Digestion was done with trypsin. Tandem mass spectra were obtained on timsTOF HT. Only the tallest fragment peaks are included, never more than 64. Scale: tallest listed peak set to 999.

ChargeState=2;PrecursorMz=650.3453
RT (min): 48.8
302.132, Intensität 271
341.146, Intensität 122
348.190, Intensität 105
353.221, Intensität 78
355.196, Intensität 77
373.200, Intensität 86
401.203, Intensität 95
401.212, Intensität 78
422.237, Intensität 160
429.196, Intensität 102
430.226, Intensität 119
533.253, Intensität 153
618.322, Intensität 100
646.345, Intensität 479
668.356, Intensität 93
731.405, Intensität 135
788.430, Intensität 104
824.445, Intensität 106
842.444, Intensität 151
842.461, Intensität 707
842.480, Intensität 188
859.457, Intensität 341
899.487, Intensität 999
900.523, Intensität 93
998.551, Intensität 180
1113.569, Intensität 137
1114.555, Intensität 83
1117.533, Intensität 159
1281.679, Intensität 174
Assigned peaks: {"y5": 533.253, "y6": 646.345, "y8": 842.461, "y9": 899.487, "y10": 998.551, "y11": 1113.569, "b3": 302.132, "b4": 401.203, "y8-H2O": 824.445, "IDAE internal": 429.196}
Putative IDs:
1. VSDVGPVIDAEAK, almost certain
Calculated mass: 1298.6718 Da
Precursor mass error: +3.3 ppm
Bonds covered: 6 of 12
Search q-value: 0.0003
Observed mass: 1298.676 Da
Order taken from the database: V1-S2, P6-V7, D9-K13